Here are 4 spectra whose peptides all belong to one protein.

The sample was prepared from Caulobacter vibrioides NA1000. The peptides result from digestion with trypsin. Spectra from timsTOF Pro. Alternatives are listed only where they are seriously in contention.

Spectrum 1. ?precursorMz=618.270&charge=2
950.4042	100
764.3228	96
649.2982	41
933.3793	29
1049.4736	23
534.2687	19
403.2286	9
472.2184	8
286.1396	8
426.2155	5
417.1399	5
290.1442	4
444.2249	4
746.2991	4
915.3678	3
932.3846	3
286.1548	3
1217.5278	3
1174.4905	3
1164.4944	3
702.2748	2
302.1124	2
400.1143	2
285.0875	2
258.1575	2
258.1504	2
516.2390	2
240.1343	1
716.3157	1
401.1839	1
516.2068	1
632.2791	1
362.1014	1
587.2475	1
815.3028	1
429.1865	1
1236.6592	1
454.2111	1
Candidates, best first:
1. ADVWDDMLDR [99%]
Explained peaks:
950.4042	100 (y7)
764.3228	96 (y6)
649.2982	41 (y5)
933.3793	29 (y7-NH3)
1049.4736	23 (y8)
534.2687	19 (y4)
403.2286	9 (y3)
472.2184	8 (b4)
286.1396	8 (b3)
426.2155	5 (n/a)
417.1399	5 (int(WDD))
290.1442	4 (y2)
444.2249	4 (a4)
746.2991	4 (n/a)
915.3678	3 (n/a)
932.3846	3 (y7-H2O)
286.1548	3 (int(VW))
1217.5278	3 (n/a)
1174.4905	3 (n/a)
1164.4944	3 (y9)
702.2748	2 (b6)
302.1124	2 (int(WD))
400.1143	2 (n/a)
285.0875	2 (n/a)
258.1575	2 (int(VW-CO))
258.1504	2 (n/a)
516.2390	2 (y8-H2O^2)
240.1343	1 (n/a)
716.3157	1 (n/a)
401.1839	1 (int(DVW))
516.2068	1 (int(DVWD))
632.2791	1 (y5-NH3)
362.1014	1 (int(DDM))
587.2475	1 (b5)
815.3028	1 (b7-H2O)
429.1865	1 (n/a)
1236.6592	1 (n/a)
454.2111	1 (b4-H2O)

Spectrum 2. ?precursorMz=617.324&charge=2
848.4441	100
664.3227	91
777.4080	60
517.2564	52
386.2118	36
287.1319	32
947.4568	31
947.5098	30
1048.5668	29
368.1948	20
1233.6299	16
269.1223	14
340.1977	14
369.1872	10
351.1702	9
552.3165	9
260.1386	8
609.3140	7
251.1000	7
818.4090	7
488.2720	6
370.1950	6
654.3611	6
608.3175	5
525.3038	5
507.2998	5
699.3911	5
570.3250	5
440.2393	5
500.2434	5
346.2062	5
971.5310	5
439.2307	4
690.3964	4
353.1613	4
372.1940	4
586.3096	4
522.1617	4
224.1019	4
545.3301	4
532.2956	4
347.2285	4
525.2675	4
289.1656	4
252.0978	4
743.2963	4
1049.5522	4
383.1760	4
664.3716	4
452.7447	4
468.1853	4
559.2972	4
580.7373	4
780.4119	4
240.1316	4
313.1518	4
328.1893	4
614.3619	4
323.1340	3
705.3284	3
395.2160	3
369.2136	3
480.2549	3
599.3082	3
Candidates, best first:
1. GQTVALFMPNR [99%]
Explained peaks:
848.4441	100 (b8)
664.3227	91 (y5)
777.4080	60 (y6)
517.2564	52 (y4)
386.2118	36 (y3)
287.1319	32 (b3)
947.4568	31 (n/a)
947.5098	30 (y8)
1048.5668	29 (y9)
368.1948	20 (b4-H2O)
1233.6299	16 (n/a)
269.1223	14 (b3-H2O)
340.1977	14 (n/a)
369.1872	10 (y3-NH3)
351.1702	9 (n/a)
552.3165	9 (b6-H2O)
260.1386	8 (n/a)
609.3140	7 (n/a)
251.1000	7 (n/a)
818.4090	7 (n/a)
488.2720	6 (n/a)
370.1950	6 (n/a)
654.3611	6 (n/a)
608.3175	5 (parent-H2O^2)
525.3038	5 (n/a)
507.2998	5 (n/a)
699.3911	5 (b7-H2O)
570.3250	5 (b6)
440.2393	5 (n/a)
500.2434	5 (n/a)
346.2062	5 (n/a)
971.5310	5 (n/a)
439.2307	4 (b5-H2O)
690.3964	4 (n/a)
353.1613	4 (n/a)
372.1940	4 (n/a)
586.3096	4 (n/a)
522.1617	4 (n/a)
224.1019	4 (n/a)
545.3301	4 (n/a)
532.2956	4 (n/a)
347.2285	4 (n/a)
525.2675	4 (n/a)
289.1656	4 (y2)
252.0978	4 (n/a)
743.2963	4 (n/a)
1049.5522	4 (n/a)
383.1760	4 (n/a)
664.3716	4 (n/a)
452.7447	4 (n/a)
468.1853	4 (n/a)
559.2972	4 (n/a)
580.7373	4 (n/a)
780.4119	4 (n/a)
240.1316	4 (n/a)
313.1518	4 (n/a)
328.1893	4 (n/a)
614.3619	4 (n/a)
323.1340	3 (n/a)
705.3284	3 (n/a)
395.2160	3 (n/a)
369.2136	3 (n/a)
480.2549	3 (n/a)
599.3082	3 (n/a)

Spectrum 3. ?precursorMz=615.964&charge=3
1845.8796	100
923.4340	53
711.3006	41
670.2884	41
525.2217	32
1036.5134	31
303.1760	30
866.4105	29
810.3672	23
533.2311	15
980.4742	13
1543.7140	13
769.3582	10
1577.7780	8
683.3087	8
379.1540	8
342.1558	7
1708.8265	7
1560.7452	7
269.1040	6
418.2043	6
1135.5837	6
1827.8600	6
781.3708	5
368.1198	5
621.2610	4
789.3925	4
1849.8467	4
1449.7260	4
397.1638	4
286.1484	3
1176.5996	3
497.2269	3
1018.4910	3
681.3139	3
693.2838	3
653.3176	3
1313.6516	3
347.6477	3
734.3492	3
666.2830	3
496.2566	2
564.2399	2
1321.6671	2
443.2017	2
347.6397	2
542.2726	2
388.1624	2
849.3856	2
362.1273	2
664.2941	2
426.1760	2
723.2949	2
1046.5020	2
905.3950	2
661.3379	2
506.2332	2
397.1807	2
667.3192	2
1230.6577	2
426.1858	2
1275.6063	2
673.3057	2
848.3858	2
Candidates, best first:
1. HMQQWVLGPVHDDQR [99%]
Explained peaks:
1845.8796	100 (parent)
923.4340	53 (y8)
711.3006	41 (b5)
670.2884	41 (y5)
525.2217	32 (b4)
1036.5134	31 (y9)
303.1760	30 (y2)
866.4105	29 (y7)
810.3672	23 (b6)
533.2311	15 (y4)
980.4742	13 (b8)
1543.7140	13 (b13)
769.3582	10 (y6)
1577.7780	8 (y13)
683.3087	8 (a5)
379.1540	8 (b3-H2O)
342.1558	7 (n/a)
1708.8265	7 (y14)
1560.7452	7 (y13-NH3)
269.1040	6 (b2)
418.2043	6 (y3)
1135.5837	6 (y10)
1827.8600	6 (n/a)
781.3708	5 (n/a)
368.1198	5 (int(HDD))
621.2610	4 (n/a)
789.3925	4 (y13^2)
1849.8467	4 (n/a)
1449.7260	4 (y12)
397.1638	4 (b3)
286.1484	3 (y2-NH3)
1176.5996	3 (b10)
497.2269	3 (a4)
1018.4910	3 (n/a)
681.3139	3 (n/a)
693.2838	3 (b5-H2O)
653.3176	3 (n/a)
1313.6516	3 (b11)
347.6477	3 (n/a)
734.3492	3 (n/a)
666.2830	3 (n/a)
496.2566	2 (n/a)
564.2399	2 (int(PVHDD))
1321.6671	2 (y11)
443.2017	2 (int(QQW))
347.6397	2 (b5-NH3^2)
542.2726	2 (int(QQWV))
388.1624	2 (int(MQQ))
849.3856	2 (y7-NH3)
362.1273	2 (n/a)
664.2941	2 (n/a)
426.1760	2 (n/a)
723.2949	2 (n/a)
1046.5020	2 (n/a)
905.3950	2 (n/a)
661.3379	2 (y11^2)
506.2332	2 (n/a)
397.1807	2 (b6-NH3^2)
667.3192	2 (n/a)
1230.6577	2 (n/a)
426.1858	2 (n/a)
1275.6063	2 (n/a)
673.3057	2 (n/a)
848.3858	2 (n/a)

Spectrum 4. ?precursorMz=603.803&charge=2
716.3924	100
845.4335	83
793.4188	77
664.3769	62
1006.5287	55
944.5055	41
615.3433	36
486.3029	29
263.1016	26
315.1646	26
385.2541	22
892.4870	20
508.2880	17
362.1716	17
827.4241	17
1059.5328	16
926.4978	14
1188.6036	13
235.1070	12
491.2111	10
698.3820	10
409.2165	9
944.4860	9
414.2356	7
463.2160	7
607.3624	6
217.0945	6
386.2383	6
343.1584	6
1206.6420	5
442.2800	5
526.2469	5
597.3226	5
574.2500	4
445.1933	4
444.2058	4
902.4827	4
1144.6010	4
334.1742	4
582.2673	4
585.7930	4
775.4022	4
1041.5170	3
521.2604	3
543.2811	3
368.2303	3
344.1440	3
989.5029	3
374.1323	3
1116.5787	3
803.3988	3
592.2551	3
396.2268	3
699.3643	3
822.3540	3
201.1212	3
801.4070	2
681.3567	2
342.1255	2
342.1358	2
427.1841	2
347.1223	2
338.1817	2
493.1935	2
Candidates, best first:
1. FDVETETPIR [99%]
Explained peaks:
716.3924	100 (y6)
845.4335	83 (y7)
793.4188	77 (n/a)
664.3769	62 (n/a)
1006.5287	55 (n/a)
944.5055	41 (y8)
615.3433	36 (y5)
486.3029	29 (y4)
263.1016	26 (b2)
315.1646	26 (n/a)
385.2541	22 (y3)
892.4870	20 (n/a)
508.2880	17 (n/a)
362.1716	17 (b3)
827.4241	17 (y7-H2O)
1059.5328	16 (y9)
926.4978	14 (y8-H2O)
1188.6036	13 (n/a)
235.1070	12 (a2)
491.2111	10 (b4)
698.3820	10 (y6-H2O)
409.2165	9 (n/a)
944.4860	9 (n/a)
414.2356	7 (n/a)
463.2160	7 (a4)
607.3624	6 (n/a)
217.0945	6 (n/a)
386.2383	6 (n/a)
343.1584	6 (n/a)
1206.6420	5 (n/a)
442.2800	5 (n/a)
526.2469	5 (n/a)
597.3226	5 (n/a)
574.2500	4 (b5-H2O)
445.1933	4 (int(DVET))
444.2058	4 (n/a)
902.4827	4 (n/a)
1144.6010	4 (n/a)
334.1742	4 (a3)
582.2673	4 (n/a)
585.7930	4 (n/a)
775.4022	4 (n/a)
1041.5170	3 (y9-H2O)
521.2604	3 (y9-H2O^2)
543.2811	3 (n/a)
368.2303	3 (y3-NH3)
344.1440	3 (int(DVE))
989.5029	3 (n/a)
374.1323	3 (n/a)
1116.5787	3 (n/a)
803.3988	3 (n/a)
592.2551	3 (b5)
396.2268	3 (n/a)
699.3643	3 (y6-NH3)
822.3540	3 (b7)
201.1212	3 (n/a)
801.4070	2 (n/a)
681.3567	2 (n/a)
342.1255	2 (n/a)
342.1358	2 (n/a)
427.1841	2 (n/a)
347.1223	2 (n/a)
338.1817	2 (n/a)
493.1935	2 (n/a)
Another precursor seems to contribute: TVNVEGVVAYR [z=2] - b2 201.1212, b3 315.1646, y2 338.1817, y3 409.2165, b4 414.2356, y4 508.2880, y6 664.3769, y7 793.4188, y8 892.4870, y9 1006.5287

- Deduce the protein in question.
  Very-long-chain acyl-CoA synthetase (CCNA_02384, A0A0H3CAI6).

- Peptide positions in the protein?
  GQTVALFMPNR (83-93), HMQQWVLGPVHDDQR (154-168), ADVWDDMLDR (321-330), FDVETETPIR (377-386).

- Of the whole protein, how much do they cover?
  Covered residues: 46/596 (8%).